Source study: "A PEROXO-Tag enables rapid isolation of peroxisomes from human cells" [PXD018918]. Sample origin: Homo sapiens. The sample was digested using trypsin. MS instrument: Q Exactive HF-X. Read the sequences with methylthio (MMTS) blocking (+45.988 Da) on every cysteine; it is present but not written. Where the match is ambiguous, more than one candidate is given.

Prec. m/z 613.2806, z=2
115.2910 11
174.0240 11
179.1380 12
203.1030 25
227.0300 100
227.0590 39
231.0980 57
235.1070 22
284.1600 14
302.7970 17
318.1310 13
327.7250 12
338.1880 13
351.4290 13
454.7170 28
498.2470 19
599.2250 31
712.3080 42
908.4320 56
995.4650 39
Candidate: TESPVLTSSCR
Chance of being right: 90%
Other contenders: none
PTMs: only the fixed ones
Chemical formula: C48H84N14O19S2
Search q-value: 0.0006
Source protein: Protein unc-45 homolog A (UNC45A, Q9H3U1)
Position in protein: 654-664
Precursor neutral mass: 1224.547 Da
Order not fixed by the main ion series: T1-E2, P4-V5, T7-R11
Peaks accounted for:
115.2910 11 unassigned
174.0240 11 unassigned
179.1380 12 unassigned
203.1030 25 a_2
227.0300 100 unassigned
227.0590 39 unassigned
231.0980 57 b_2
235.1070 22 unassigned
284.1600 14 int(SPV)
302.7970 17 unassigned
318.1310 13 b_3
327.7250 12 unassigned
338.1880 13 unassigned
351.4290 13 unassigned
454.7170 28 y_8(2+)
498.2470 19 unassigned
599.2250 31 y_5
712.3080 42 y_6
908.4320 56 y_8
995.4650 39 y_9